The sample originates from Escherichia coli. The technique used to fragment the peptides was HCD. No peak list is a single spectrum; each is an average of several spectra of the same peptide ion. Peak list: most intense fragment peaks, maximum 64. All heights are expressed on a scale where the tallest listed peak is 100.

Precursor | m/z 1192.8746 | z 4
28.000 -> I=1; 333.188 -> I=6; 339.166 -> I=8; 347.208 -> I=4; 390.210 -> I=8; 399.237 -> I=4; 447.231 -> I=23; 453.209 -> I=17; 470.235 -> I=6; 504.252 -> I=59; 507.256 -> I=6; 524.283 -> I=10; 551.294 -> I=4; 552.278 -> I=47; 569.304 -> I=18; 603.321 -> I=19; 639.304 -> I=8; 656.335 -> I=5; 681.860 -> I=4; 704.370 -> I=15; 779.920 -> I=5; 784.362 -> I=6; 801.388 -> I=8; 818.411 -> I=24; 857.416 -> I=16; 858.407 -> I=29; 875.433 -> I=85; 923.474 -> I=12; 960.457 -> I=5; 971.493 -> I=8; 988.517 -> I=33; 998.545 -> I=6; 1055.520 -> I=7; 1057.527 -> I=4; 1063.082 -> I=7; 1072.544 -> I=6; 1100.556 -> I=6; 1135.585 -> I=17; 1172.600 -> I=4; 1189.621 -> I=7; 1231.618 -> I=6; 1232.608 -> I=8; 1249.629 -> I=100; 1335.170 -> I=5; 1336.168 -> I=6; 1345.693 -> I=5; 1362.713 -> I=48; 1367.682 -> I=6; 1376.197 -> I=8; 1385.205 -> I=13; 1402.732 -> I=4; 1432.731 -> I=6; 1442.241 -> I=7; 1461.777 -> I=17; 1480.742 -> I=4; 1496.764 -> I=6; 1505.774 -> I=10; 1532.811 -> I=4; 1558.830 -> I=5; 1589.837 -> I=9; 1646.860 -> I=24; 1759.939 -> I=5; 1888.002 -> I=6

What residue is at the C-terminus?
R = arginine.

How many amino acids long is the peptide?
Number of residues: 49.

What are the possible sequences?
QVQNVSYGTIVNVRPVQIQGGDDSNVIGAIGGAVLGGFLGNTVGGGTGR, confident, 99%

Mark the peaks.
[(333.188, "y3"), (390.210, "y4"), (447.231, "y5"), (504.252, "y6"), (603.321, "y7"), (704.370, "y8"), (818.411, "y9"), (875.433, "y10"), (988.517, "y11"), (1135.585, "y12"), (1249.629, "y14"), (1362.713, "y15"), (681.860, "y15++"), (1461.777, "y16"), (1532.811, "y17"), (1589.837, "y18"), (1646.860, "y19"), (1759.939, "y20"), (1888.002, "y22"), (470.235, "b4"), (569.304, "b5"), (656.335, "b6"), (1189.621, "b11"), (1402.732, "b13"), (1558.830, "b14"), (779.920, "b14++"), (998.545, "b18++"), (1335.170, "b25++"), (857.416, "y10-H2O"), (971.493, "y11-NH3"), (1231.618, "y14-H2O"), (1232.608, "y14-NH3"), (1345.693, "y15-NH3"), (339.166, "b3-NH3"), (453.209, "b4-NH3"), (551.294, "b5-H2O"), (552.278, "b5-NH3"), (639.304, "b6-NH3"), (801.388, "b7-H2O"), (858.407, "b8-H2O"), (1072.544, "b10-H2O"), (1172.600, "b11-NH3"), (1376.197, "b26-NH3++"), (1432.731, "b27-NH3++"), (1496.764, "b29-NH3++")]

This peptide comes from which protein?
Outer membrane lipoprotein SlyB (slyB, P0A905), residues 36 to 84.

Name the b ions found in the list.
b4, b5, b6, b11, b13, b14, b18 and b25.

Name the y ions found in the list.
y3, y4, y5, y6, y7, y8, y9, y10, y11, y12, y14, y15, y16, y17, y18, y19, y20 and y22.

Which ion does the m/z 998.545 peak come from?
The m/z 998.545 peak is b18++, meaning the first 18 residues (QVQNVSYGTIVNVRPVQI), charge 2+.